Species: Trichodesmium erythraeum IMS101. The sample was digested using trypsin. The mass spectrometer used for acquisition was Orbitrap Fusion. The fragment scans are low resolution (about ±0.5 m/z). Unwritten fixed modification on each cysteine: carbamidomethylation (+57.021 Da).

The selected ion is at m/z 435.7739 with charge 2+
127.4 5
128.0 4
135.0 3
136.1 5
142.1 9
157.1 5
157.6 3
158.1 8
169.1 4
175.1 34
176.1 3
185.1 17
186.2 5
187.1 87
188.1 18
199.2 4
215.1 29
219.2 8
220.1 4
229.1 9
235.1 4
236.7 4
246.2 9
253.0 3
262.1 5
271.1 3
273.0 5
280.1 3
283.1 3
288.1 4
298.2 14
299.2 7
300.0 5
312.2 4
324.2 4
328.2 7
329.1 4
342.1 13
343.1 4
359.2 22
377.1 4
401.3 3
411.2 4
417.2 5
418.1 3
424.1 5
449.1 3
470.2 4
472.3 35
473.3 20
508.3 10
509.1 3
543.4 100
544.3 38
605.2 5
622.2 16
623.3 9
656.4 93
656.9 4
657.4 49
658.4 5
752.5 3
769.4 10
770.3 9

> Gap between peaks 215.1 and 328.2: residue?
Gap 113.1: leucine or isoleucine (L/I), residue mass 113.1.

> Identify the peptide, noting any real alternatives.
DVLALLAR [99%]

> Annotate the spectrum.
157.1 -> y1-H2O, 158.1 -> y1-NH3, 175.1 -> y1, 187.1 -> a2, 215.1 -> b2, 229.1 -> y2-NH3, 246.2 -> y2, 328.2 -> b3, 342.1 -> y3-NH3, 359.2 -> y3, 472.3 -> y4, 543.4 -> y5, 544.3 -> y5 M+1, 656.4 -> y6

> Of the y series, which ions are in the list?
y1, y2, y3, y4, y5 and y6.

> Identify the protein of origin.
Type II and III secretion system protein (Tery_1609, Q115D6), residues 256 to 263.

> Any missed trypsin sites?
No missed cleavages.

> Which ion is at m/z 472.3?
The ion observed at m/z 472.3 is y4. It represents the last 4 residues (LLAR), charge 1+.